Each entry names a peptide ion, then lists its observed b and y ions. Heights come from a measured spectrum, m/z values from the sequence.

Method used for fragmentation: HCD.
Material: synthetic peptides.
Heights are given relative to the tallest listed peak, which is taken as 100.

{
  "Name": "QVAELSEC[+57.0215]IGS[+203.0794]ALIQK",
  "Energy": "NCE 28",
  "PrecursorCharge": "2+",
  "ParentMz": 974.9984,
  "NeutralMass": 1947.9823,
  "mz": [1521.783, 1408.699, 1321.667, 1192.624, 1087.509, 1032.594, 1030.487, 919.509, 917.403, 862.488, 757.373, 628.330, 572.377, 541.298, 501.340, 428.214, 388.255, 299.171, 275.171, 228.134, 147.113],
  "intensity": [4, 13, 5, 9, 6, 5, 14, 16, 12, 4, 13, 11, 29, 42, 48, 74, 69, 52, 79, 100, 23],
  "ann": ["y12", "y11", "y10", "y9", "b10", "y8", "b9", "y7", "b8", "y6", "b7", "b6", "y5", "b5", "y4", "b4", "y3", "b3", "y2", "b2", "y1"]
}

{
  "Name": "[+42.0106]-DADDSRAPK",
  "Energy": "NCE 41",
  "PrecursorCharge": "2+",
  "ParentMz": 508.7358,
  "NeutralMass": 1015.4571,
  "mz": [859.427, 788.390, 773.306, 702.269, 673.363, 558.336, 471.304, 430.217, 394.698, 337.185, 315.203, 279.672, 244.166, 229.082, 147.113],
  "intensity": [13, 76, 5, 8, 46, 100, 4, 31, 33, 29, 5, 21, 37, 21, 26],
  "ann": ["y8", "y7", "b7", "b6", "y6", "y5", "y4", "y8^2+", "y7^2+", "y6^2+", "y3", "y5^2+", "y2", "b2", "y1"]
}

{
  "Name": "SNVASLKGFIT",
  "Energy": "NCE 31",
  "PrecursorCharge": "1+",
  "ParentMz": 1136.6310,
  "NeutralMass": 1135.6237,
  "mz": [1017.573, 935.556, 904.489, 836.488, 765.451, 757.420, 700.399, 678.419, 572.304, 565.334, 459.220, 372.188, 301.151, 202.082],
  "intensity": [44, 4, 100, 9, 20, 89, 9, 21, 37, 89, 49, 44, 79, 51],
  "ann": ["b10", "y9", "b9", "y8", "y7", "b8", "b7", "y6", "b6", "y5", "b5", "b4", "b3", "b2"]
}

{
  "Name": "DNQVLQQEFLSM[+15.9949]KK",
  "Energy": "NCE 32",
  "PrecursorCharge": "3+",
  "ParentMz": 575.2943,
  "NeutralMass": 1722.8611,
  "mz": [1267.672, 1154.587, 1026.529, 898.470, 804.924, 789.385, 769.428, 747.903, 698.347, 683.874, 634.339, 622.359, 577.797, 570.288, 513.768, 509.275, 457.204, 449.739, 422.243, 385.217, 358.136, 311.683, 275.208, 230.077, 147.113],
  "intensity": [6, 9, 29, 25, 4, 3, 31, 13, 3, 38, 100, 25, 25, 12, 12, 38, 13, 3, 7, 7, 38, 3, 7, 57, 15],
  "ann": ["y10", "y9", "y8", "y7", "y13^2+", "b13^2+", "y6", "y12^2+", "b6", "y11^2+", "y10^2+", "y5", "y9^2+", "b5", "y8^2+", "y4", "b4", "y7^2+", "y3", "y6^2+", "b3", "y5^2+", "y2", "b2", "y1"]
}

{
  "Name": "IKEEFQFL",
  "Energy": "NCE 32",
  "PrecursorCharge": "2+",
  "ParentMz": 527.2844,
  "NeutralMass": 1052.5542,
  "mz": [940.477, 922.467, 775.398, 647.340, 500.271, 407.229, 388.203, 371.229, 324.174, 279.170, 242.186, 132.102],
  "intensity": [16, 20, 56, 26, 23, 3, 11, 11, 4, 95, 14, 100],
  "ann": ["y7", "b7", "b6", "b5", "b4", "y3", "b6^2+", "b3", "b5^2+", "y2", "b2", "y1"]
}

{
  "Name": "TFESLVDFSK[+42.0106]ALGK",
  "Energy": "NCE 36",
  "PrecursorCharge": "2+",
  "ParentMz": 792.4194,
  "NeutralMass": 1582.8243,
  "mz": [1335.715, 1206.673, 1119.641, 1006.557, 907.488, 792.461, 677.350, 645.393, 578.282, 558.361, 465.198, 388.255, 378.166, 317.218, 249.123, 204.134, 147.113],
  "intensity": [12, 19, 12, 48, 59, 35, 1, 30, 4, 25, 12, 46, 22, 31, 100, 38, 7],
  "ann": ["y12", "y11", "y10", "y9", "y8", "y7", "b6", "y6", "b5", "y5", "b4", "y4", "b3", "y3", "b2", "y2", "y1"]
}